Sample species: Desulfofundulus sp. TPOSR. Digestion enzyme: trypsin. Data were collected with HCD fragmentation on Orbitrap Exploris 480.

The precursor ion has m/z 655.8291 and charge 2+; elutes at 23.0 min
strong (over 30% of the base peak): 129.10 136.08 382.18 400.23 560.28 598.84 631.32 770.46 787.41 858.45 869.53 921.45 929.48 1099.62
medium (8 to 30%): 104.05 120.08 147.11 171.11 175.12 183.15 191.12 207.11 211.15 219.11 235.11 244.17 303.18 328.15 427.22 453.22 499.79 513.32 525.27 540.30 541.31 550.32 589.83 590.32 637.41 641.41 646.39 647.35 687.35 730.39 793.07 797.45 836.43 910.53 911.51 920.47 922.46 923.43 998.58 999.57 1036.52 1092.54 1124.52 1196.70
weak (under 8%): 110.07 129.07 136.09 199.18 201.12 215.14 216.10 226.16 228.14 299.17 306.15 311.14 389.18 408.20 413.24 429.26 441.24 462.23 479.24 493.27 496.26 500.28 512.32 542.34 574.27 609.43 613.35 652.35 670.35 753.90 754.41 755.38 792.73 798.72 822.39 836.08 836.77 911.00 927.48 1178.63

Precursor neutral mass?
The m/z less the proton mass (1.00728), all multiplied by 2, is 1309.644 Da.

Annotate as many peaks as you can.
y1 +R at 175.12 | y3 +GA at 303.18 | y6 +GAE at 560.28 | y7 +A at 631.32 | y8 +V at 730.39 | y9 +G at 787.41 | y10 +A at 858.45 | y11 +A at 929.48 | y12 +Y at 1092.54 | b2 +AF at 219.11 | b3 +Y at 382.18 | b4 +A at 453.22 | a2 at 191.12 | int(AAGV) at 299.17 | int(YAA) at 306.15 | immonium F at 120.08 | immonium Y at 136.08

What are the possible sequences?
AFYAAGVAGAEGAR (confidence 0.99)

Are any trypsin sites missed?
It has none.

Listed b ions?
b2, b3 and b4.